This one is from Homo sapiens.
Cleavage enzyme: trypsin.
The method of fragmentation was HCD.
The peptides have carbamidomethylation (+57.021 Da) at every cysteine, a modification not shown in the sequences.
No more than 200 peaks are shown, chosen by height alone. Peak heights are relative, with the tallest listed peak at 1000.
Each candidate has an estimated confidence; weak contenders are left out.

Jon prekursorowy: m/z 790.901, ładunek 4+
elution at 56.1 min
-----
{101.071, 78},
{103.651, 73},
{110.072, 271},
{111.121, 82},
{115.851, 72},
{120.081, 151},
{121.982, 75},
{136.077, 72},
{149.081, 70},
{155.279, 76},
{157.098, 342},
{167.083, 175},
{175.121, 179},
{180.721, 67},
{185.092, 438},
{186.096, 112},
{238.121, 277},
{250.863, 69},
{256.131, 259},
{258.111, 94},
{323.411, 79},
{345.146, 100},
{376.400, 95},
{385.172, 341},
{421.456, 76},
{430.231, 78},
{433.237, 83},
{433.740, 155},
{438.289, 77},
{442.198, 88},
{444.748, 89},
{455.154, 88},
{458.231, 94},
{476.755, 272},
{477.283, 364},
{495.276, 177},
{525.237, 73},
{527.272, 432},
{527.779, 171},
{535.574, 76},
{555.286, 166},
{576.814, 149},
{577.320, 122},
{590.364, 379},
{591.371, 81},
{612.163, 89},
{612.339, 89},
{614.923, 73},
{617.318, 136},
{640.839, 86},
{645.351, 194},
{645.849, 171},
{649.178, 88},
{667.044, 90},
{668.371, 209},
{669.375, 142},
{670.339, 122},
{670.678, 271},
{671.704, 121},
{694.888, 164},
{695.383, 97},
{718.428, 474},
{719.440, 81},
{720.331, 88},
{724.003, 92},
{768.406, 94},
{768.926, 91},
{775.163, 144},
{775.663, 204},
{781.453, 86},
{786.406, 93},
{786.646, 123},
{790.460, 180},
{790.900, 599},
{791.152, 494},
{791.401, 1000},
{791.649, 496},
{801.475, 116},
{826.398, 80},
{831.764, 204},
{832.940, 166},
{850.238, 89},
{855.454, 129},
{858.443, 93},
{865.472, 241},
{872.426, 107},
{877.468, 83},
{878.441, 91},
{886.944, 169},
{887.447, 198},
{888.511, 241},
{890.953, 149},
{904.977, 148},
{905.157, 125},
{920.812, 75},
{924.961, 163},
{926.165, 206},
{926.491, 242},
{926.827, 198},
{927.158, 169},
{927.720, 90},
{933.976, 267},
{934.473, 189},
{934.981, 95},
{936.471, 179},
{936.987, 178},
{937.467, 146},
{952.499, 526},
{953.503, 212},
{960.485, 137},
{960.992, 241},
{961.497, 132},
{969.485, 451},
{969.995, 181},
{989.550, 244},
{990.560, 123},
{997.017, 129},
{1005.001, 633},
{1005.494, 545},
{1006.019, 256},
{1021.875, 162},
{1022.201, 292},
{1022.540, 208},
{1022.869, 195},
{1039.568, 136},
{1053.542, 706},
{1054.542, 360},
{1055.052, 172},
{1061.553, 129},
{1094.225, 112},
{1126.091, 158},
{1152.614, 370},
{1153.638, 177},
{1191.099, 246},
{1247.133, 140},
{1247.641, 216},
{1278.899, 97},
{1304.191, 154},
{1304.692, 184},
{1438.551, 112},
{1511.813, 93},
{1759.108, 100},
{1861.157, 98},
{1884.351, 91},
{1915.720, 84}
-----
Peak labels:
- y1+ +R, 175.12
- y4+ +SSK, 477.28
- y5+ +I, 590.36
- y6+ +Q, 718.43
- y7+ +M[+15.9949], 865.47
- y7++, 433.24
- y8+ +S, 952.50
- y8++, 476.76
- y9+ +T, 1053.54
- y9++, 527.27
- y10++ +V, 576.81
- y11++ +A, 612.34
- y16++, 886.94
- y17++ +V, 936.47
- y18+++ +H, 670.34
- y19++ +L, 1061.55
- y22++ +LEE, 1247.13
- y22+++, 831.76
- y25+++ +GLL, 926.17
- y28+++ +SAE, 1021.88
- b2+ +PS, 185.09
- b3+ +A, 256.13
- b4+ +E, 385.17
- b5+ +G, 442.20
- b6+ +L, 555.29
- b7+ +L, 668.37
- b8+ +L, 781.45
- b11+ +EEL, 1152.61
- b12++ +H, 645.35
- b13++ +V, 694.89
- b14++ +F, 768.41
- b15++ +E, 832.94
- b17++ +DS, 933.98
- b18++ +A, 969.49
- b19++ +A, 1005.00
- y9-CH4SO+, 989.55
- y9-CH4SO++, 495.28
- y16-NH3++, 878.44
- b2-H2O+, 167.08
- b3-H2O+, 238.12
- b17-H2O++, 924.96
- b18-H2O++, 960.49
- a2+, 157.10
- precursor-H2O++++, 786.41
- precursor-NH3++++, 786.65
- AEG internal, 258.11
- SAEG internal, 345.15
- Q immonium, 101.07
- H immonium, 110.07
- F immonium, 120.08
- b2+ M+1, 186.10
- y10++ M+1, 577.32
- y5+ M+1, 591.37
- b12++ M+1, 645.85
- b7+ M+1, 669.38
- y18+++ M+1, 670.68
- y16++ M+1, 887.45
- y25+++ M+1, 926.49
- y25+++ M+2, 926.83
- y25+++ M+3, 927.16
- b17++ M+1, 934.47
- b17++ M+2, 934.98
- y8+ M+1, 953.50
- b18-H2O++ M+1, 960.99
- b18-H2O++ M+2, 961.50
- y9-CH4SO+ M+1, 990.56
- b19++ M+1, 1005.49
- y28+++ M+1, 1022.20
- y28+++ M+2, 1022.54
- y28+++ M+3, 1022.87
- y9+ M+1, 1054.54
- y22++ M+1, 1247.64
Candidate peptides:
* PSAEGLLLEELHVFEDSAAVTSM[+15.9949]QISSKR	very high, 99%
Mods: oxidation on M23; Calculated monoisotopic mass: 3159.5758 Da; Share of listed intensity explained: 61%; Bond coverage: 24 of 28; Protein's organism: Homo sapiens